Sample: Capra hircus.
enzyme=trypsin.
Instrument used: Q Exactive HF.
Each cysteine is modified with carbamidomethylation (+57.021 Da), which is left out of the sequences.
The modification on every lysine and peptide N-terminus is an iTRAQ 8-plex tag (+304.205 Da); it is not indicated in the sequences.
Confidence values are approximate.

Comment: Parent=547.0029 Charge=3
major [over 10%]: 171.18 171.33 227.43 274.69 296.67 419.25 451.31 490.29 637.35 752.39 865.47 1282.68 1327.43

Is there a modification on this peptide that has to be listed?
None.

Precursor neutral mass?
1637.987 Da, calculated as (m/z − 1.00728) × 3.

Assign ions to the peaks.
451.31 → y1+ +K
274.69 → y2++ +P
419.25 → b1+ +N
490.29 → b2+ +A
637.35 → b3+ +F
752.39 → b4+ +D
865.47 → b5+ +L

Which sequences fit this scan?
NAFDLLLPK
Match probability: 99%

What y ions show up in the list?
y1 and y2.

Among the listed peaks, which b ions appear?
b1, b2, b3, b4 and b5.

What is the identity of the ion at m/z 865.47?
For m/z 865.47, the assignment is b5+: the first 5 residues (NAFDL), charge 1+.